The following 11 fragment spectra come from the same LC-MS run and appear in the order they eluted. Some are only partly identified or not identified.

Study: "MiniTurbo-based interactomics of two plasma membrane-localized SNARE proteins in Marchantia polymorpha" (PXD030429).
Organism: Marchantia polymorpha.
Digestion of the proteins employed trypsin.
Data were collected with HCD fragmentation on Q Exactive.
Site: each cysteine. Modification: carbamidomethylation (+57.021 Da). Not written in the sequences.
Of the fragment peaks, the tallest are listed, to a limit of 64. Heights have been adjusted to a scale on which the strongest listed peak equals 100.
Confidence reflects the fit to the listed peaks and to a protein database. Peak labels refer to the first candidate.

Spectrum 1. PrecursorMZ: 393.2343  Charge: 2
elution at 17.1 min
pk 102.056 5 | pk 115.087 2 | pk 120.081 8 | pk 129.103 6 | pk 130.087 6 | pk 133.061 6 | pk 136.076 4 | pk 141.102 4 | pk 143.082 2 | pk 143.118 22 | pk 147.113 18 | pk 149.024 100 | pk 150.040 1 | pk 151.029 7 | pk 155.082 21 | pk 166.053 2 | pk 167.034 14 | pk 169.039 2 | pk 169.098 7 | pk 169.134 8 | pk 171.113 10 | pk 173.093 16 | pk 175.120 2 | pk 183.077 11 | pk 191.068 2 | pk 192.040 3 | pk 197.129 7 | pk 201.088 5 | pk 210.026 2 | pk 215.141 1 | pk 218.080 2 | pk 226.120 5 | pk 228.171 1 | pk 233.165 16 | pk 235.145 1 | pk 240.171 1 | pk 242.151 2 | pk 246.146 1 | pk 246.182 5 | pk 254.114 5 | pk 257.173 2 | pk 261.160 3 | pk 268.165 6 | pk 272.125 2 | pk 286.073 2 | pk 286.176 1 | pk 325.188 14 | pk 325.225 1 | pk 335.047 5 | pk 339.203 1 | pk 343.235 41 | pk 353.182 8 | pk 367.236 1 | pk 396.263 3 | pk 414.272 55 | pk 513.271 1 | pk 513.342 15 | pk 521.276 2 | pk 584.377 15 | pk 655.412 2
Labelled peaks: none made
Best hit: not identified

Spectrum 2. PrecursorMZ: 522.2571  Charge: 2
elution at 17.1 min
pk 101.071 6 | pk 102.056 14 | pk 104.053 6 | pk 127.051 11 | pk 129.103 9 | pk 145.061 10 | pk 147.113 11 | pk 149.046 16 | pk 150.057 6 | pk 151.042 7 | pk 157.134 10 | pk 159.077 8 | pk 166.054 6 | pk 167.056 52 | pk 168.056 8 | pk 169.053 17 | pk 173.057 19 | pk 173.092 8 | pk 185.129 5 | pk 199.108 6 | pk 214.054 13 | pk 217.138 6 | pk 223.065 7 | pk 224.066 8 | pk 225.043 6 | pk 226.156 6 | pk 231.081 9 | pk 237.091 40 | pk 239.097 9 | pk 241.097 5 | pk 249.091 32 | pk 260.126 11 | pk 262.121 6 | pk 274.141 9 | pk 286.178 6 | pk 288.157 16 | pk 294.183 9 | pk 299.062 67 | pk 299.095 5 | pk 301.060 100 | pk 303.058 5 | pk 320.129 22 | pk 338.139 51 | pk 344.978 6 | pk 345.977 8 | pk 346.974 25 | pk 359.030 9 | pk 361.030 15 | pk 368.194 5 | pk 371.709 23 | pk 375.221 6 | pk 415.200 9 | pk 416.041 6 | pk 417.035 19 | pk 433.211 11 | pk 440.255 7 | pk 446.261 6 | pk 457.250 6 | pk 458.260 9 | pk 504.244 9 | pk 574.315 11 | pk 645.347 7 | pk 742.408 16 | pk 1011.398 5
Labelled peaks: 147.113 = y1 | 375.221 = y3 | 446.261 = y4 | 574.315 = y6 | 645.347 = y7 | 742.408 = y8 | 371.709 = y8^2 | 173.057 = b2 | 129.103 = y1-18 | 145.061 = a2 | 102.056 = Imm-E
Best hit: GDEPAGAAVEK [highly likely]

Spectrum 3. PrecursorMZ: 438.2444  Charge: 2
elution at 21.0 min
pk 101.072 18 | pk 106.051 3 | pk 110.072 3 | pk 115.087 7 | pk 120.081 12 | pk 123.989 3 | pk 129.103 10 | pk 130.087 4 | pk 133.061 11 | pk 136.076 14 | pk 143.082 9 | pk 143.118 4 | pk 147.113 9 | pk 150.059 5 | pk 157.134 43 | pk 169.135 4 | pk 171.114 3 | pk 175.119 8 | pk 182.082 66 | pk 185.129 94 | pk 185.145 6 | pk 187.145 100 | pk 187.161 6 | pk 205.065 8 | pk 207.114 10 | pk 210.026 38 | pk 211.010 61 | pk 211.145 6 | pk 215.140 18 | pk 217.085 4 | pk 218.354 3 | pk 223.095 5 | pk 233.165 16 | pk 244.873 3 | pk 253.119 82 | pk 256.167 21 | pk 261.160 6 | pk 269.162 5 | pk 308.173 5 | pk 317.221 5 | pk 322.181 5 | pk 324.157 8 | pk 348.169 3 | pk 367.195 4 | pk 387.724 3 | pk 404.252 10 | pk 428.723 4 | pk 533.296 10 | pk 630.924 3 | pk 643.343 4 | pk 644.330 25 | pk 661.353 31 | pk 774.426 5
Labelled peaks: 147.113 = y1 | 317.221 = y3 | 404.252 = y4 | 533.296 = y5 | 661.353 = y6 | 387.724 = y7^2 | 215.140 = b2 | 129.103 = y1-18 | 130.087 = y1-17 | 643.343 = y6-18 | 644.330 = y6-17 | 187.145 = a2 | 101.072 = Imm-Q
Best hit: TLQESGLK [highly likely]

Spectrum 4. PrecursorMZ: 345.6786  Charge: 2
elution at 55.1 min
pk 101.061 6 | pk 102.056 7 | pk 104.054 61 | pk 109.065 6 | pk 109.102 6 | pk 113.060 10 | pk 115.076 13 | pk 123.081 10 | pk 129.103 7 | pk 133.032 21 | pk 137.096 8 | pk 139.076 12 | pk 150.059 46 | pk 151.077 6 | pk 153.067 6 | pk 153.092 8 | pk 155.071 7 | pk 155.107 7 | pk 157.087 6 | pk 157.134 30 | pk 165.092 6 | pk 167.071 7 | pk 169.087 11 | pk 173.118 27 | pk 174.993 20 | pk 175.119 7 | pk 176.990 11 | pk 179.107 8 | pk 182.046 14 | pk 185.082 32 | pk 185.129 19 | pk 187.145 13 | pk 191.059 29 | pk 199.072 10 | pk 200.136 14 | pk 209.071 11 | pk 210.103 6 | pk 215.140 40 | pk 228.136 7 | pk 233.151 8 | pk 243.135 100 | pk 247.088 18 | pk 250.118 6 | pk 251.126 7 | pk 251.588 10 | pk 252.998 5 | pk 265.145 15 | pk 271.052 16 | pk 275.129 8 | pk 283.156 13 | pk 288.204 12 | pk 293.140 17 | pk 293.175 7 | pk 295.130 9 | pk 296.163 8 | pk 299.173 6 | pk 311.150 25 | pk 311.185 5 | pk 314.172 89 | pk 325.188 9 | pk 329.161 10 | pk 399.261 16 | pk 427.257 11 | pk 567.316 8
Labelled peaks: none made
Best hit: no confident match

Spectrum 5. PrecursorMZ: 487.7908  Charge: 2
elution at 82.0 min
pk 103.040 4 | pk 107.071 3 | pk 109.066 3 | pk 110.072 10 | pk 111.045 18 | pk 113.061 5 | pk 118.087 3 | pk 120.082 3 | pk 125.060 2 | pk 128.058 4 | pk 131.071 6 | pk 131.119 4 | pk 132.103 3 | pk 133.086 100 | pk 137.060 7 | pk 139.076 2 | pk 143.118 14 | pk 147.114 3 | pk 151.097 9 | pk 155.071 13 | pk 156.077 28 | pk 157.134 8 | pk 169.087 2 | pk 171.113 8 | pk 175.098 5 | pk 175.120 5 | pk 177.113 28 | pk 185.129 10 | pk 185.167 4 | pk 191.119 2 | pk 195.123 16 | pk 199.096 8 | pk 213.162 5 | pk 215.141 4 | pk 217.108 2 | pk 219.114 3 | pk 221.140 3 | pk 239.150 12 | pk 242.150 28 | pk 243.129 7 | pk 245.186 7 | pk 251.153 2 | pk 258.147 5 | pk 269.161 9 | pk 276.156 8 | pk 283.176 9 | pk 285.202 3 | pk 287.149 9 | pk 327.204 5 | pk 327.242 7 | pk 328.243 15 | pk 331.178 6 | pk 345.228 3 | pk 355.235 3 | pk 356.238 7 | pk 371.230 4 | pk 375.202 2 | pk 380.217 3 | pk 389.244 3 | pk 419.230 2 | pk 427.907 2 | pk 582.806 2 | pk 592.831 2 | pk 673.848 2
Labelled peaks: none made
Best hit: not identified

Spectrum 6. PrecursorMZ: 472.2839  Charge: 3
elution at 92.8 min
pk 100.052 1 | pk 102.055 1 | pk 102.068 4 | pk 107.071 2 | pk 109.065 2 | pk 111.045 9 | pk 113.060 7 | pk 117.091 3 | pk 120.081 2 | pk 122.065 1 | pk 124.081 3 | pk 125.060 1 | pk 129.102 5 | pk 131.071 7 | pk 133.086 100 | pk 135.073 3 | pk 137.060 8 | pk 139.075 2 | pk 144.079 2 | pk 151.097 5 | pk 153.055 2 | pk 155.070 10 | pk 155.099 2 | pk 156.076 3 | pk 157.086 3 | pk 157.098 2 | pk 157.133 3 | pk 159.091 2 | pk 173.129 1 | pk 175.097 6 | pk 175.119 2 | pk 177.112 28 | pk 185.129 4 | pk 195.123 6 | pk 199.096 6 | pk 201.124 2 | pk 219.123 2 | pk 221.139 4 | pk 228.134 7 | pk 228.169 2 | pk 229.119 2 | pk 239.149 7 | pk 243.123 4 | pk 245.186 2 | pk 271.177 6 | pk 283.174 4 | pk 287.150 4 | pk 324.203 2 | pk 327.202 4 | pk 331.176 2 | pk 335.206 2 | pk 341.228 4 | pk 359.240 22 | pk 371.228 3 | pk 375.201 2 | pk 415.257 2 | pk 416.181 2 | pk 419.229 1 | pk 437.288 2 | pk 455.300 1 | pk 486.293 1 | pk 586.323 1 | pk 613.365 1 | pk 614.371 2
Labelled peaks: none made
Best hit: unidentified

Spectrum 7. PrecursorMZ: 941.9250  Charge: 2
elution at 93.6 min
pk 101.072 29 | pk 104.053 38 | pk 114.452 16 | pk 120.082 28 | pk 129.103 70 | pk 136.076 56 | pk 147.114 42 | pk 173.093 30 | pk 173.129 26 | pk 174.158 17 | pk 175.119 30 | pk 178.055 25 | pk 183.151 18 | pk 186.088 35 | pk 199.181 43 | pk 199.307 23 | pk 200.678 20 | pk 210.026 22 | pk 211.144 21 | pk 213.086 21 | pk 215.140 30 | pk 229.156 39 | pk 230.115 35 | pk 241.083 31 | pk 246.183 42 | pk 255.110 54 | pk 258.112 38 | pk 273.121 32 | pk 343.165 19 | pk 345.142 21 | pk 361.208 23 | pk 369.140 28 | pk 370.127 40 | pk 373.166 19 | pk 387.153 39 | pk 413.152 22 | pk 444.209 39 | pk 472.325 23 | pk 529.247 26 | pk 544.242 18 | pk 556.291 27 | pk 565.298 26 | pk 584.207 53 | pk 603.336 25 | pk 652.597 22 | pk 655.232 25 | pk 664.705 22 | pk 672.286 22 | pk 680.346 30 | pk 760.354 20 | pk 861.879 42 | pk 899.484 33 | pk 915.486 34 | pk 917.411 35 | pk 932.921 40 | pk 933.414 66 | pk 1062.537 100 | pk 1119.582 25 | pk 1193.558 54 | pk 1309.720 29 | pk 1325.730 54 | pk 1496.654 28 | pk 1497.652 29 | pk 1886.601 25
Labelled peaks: 147.114 = y1 | 246.183 = y2 | 361.208 = y3 | 603.336 = y5 | 1062.537 = y10 | 1193.558 = y11 | 258.112 = b2 | 387.153 = b3 | 129.103 = y1-18 | 229.156 = y2-17 | 241.083 = b2-17 | 369.140 = b3-18 | 370.127 = b3-17 | 101.072 = a1 | 230.115 = a2 | 932.921 = precursor-18^2 | 933.414 = precursor-17^2 | 104.053 = Imm-M
Best hit: QEEMTAMGSDLSLEDVK [almost certain]

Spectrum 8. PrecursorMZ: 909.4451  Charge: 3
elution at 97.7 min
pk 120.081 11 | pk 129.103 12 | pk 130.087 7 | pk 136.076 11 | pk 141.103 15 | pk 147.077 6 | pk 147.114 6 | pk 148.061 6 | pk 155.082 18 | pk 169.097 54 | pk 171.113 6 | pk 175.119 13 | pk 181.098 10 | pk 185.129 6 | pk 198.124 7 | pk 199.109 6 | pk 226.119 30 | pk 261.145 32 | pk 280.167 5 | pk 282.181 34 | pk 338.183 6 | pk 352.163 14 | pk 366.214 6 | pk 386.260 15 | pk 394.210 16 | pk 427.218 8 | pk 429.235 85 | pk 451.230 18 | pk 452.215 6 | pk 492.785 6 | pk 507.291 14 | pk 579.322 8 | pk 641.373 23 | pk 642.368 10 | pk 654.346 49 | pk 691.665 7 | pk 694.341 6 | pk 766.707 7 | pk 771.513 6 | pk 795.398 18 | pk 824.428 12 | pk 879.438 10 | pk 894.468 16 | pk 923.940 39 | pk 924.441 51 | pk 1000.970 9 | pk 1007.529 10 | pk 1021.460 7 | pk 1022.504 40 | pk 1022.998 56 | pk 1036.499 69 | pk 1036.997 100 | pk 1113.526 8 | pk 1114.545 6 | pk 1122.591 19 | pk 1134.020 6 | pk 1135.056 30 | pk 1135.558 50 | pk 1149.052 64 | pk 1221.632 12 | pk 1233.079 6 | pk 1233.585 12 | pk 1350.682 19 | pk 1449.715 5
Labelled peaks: none made
Best hit: no peptide assigned

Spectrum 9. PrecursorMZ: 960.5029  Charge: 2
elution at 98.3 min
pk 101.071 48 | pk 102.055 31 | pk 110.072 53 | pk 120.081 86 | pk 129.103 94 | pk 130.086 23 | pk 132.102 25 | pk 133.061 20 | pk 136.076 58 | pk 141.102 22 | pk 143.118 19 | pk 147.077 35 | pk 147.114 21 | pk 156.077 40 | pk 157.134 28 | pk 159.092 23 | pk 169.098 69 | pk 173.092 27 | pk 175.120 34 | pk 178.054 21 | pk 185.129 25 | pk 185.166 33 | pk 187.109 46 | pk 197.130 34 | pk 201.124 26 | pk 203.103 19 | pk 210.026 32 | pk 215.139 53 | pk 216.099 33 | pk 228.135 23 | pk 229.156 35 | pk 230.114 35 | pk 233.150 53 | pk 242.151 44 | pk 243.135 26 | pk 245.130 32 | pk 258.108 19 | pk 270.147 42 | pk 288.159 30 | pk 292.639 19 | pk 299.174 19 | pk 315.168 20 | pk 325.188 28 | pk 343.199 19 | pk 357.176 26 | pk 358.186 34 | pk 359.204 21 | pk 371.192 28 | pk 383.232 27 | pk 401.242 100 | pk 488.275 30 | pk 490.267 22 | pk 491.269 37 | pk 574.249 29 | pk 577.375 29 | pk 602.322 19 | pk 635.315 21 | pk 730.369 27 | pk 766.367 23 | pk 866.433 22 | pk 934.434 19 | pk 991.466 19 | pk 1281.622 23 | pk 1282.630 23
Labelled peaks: none made
Best hit: not identified

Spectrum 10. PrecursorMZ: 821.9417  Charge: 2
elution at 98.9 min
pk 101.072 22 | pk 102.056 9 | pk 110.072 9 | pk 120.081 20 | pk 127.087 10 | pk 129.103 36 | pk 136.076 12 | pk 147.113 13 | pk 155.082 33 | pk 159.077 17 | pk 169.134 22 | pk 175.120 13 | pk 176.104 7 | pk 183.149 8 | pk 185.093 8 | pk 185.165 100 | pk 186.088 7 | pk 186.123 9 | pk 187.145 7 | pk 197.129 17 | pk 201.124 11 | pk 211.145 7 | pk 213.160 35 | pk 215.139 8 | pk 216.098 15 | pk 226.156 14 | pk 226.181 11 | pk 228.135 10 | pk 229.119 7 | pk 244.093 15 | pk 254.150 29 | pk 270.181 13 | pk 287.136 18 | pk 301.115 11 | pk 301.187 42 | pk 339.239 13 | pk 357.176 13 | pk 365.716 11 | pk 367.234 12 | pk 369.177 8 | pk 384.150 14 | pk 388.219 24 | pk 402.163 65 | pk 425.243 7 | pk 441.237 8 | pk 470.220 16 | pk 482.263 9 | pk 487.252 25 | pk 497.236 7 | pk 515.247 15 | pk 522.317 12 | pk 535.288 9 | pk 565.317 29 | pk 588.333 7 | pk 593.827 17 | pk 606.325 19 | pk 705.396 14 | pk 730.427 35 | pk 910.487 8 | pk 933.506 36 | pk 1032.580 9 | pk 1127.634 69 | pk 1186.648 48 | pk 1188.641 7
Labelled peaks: none made
Best hit: no confident match

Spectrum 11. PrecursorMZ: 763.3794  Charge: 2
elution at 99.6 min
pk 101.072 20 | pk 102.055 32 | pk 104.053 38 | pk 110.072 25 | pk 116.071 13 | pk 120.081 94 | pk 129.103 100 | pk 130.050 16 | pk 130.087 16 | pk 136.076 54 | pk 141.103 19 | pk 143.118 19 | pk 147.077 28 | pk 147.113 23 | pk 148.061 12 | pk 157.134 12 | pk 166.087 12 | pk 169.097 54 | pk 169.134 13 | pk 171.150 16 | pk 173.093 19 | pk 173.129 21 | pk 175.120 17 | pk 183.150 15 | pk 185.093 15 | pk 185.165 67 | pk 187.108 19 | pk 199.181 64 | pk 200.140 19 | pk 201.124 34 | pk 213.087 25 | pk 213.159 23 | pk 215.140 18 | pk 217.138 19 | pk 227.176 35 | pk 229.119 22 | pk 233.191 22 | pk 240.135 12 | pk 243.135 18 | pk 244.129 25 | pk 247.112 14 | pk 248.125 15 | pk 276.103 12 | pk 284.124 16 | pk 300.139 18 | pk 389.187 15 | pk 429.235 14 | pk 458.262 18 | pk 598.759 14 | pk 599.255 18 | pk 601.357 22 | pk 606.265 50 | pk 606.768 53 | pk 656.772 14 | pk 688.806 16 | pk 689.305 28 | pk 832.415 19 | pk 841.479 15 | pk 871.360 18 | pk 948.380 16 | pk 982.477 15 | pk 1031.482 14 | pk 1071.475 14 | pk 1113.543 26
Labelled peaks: none made
Best hit: unknown